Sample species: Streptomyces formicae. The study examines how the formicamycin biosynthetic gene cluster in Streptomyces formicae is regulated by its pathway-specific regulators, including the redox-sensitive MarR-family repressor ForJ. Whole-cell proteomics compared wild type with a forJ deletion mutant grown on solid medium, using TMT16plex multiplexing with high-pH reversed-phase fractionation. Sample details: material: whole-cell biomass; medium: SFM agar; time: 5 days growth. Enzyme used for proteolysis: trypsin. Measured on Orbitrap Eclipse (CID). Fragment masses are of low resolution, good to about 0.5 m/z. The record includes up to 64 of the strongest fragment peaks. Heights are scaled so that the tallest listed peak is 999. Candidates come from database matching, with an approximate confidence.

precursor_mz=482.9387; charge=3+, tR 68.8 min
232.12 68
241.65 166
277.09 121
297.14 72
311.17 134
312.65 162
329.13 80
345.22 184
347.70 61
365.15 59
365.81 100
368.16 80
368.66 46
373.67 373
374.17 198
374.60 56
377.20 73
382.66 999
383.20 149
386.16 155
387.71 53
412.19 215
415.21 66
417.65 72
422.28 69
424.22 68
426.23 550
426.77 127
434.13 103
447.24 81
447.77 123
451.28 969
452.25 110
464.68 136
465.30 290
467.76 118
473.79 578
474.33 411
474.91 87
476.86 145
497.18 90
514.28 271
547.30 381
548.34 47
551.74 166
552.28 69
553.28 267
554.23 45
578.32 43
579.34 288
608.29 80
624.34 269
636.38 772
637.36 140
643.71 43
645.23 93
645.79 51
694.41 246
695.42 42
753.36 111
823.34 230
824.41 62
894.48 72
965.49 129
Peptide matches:
* [+304.2071]-ELFEAAHLGR | 99%
Mods: a TMTpro tag on the N-terminus
Molecular formula: C59[13C]7H104N16[15N]2O18
Calculated monoisotopic mass: 1445.7952 Da
Error: -0.6 ppm
Cleavages seen: 8 of 9
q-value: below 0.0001
Source protein: Hydrolase, putative (KY5_6755c, A0A291QJZ1)
Residues: 46-55
Taxon: Streptomyces formicae
Precursor neutral mass: 1445.794 Da
Interpreted peaks: y2 232.12 | y4++ 241.65 | y5++ 277.09 | y6++ 312.65 | y3 345.22 | y7++ 377.20 | b1 434.13 | b5++ 447.77 | b6-H2O++ 474.33 | precursor-H2O+++ 476.86 | b2 547.30 | b2 13C 548.34 | b7++ 551.74 | y5 553.28 | y5 13C 554.23 | b8++ 608.29 | y6 624.34 | b3 694.41 | b3 13C 695.42 | y7 753.36 | b4 823.34 | b4 13C 824.41 | b5 894.48 | b6 965.49